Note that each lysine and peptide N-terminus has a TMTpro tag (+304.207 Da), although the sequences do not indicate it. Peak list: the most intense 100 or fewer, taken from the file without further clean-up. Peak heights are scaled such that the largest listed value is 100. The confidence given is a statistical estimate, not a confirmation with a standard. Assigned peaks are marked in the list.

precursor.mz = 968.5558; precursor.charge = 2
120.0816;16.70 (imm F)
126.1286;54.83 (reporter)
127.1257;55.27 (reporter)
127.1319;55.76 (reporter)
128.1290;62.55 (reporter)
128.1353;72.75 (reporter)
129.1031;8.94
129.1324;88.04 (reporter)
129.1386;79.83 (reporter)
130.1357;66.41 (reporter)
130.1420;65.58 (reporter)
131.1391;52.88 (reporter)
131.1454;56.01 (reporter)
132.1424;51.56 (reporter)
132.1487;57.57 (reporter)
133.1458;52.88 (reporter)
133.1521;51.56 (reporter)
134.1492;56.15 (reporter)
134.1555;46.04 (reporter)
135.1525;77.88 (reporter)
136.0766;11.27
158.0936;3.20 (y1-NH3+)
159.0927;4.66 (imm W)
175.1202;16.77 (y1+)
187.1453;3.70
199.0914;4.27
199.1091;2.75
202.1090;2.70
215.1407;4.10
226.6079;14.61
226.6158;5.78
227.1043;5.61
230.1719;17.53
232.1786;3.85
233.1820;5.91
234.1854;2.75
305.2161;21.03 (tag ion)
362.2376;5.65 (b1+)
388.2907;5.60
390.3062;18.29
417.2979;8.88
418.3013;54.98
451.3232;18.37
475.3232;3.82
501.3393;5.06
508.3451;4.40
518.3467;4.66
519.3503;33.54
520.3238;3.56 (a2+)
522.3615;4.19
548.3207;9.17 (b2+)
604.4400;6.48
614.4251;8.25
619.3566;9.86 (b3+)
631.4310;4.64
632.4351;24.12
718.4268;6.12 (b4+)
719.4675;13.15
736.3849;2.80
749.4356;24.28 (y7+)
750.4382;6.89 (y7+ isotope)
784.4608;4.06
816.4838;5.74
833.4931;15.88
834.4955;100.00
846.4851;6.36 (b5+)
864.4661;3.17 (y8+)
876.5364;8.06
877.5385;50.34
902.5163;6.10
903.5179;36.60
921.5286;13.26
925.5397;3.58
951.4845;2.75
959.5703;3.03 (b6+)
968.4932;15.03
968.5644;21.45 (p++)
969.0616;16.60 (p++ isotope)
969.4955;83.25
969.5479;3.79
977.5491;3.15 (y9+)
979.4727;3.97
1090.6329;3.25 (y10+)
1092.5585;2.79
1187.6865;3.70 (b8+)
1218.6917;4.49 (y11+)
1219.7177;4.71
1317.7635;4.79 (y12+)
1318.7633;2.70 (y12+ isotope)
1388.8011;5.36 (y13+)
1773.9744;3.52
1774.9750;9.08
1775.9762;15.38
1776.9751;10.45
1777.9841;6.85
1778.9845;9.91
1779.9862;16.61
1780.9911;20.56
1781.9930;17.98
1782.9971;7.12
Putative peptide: GWAVQLLDLTFAAAR [very strong]
Modifications: only the fixed ones; Elemental formula: C84[13C]7H143N21[15N]2O23; Mass error: +3.5 ppm; Matched intensity: 62%; Bonds covered: 9 of 14; Protein: Ribitol 5-phosphate transferase FKRP (Fkrp, Q8CG64); Position in protein: 230-244; Protein's organism: Mus musculus

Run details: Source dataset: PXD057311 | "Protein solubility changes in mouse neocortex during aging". The sample under study is from Mus musculus. Conditions of this sample: run type: fraction series; material: neocortex; fraction: basic pH fraction 54. Digestion protease: trypsin. Spectra were acquired by HCD fragmentation; the instrument was Orbitrap Exploris 480.